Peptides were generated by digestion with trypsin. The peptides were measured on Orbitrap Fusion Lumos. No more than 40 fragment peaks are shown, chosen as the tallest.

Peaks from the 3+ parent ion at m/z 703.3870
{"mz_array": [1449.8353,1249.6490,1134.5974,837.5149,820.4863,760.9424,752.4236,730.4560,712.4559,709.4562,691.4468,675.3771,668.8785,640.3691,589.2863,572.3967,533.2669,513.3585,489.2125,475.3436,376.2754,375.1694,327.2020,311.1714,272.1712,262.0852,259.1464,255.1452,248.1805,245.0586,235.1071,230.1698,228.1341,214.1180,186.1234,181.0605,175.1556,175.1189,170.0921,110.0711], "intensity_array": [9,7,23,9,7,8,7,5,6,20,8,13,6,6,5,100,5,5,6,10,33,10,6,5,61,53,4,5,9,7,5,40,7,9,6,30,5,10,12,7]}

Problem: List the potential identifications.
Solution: NM(ox)INVALNNGTLQHPVK(tmt), probability 0.99

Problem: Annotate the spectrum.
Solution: 110.0711 immonium H; 186.1234 int. NV-CO; 214.1180 int. NV; 228.1341 int. IN; 230.1698 cleaved tag; 245.0586 b2-NH3; 262.0852 b2; 311.1714 b3-CH4SO; 327.2020 int. INV; 375.1694 b3; 376.2754 y1; 475.3436 y2; 489.2125 b4; 572.3967 y3; 668.8785 y10(2+); 691.4468 y4-H2O; 709.4562 y4; 752.4236 y12-NH3(2+); 760.9424 y12(2+); 820.4863 y5-NH3; 837.5149 y5; 1449.8353 y11

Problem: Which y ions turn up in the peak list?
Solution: y1, y2, y3, y4, y5, y10, y11 and y12.

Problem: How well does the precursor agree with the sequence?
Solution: Theoretical m/z 703.3876; mass error -0.9 ppm.

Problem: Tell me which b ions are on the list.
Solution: b2, b3 and b4.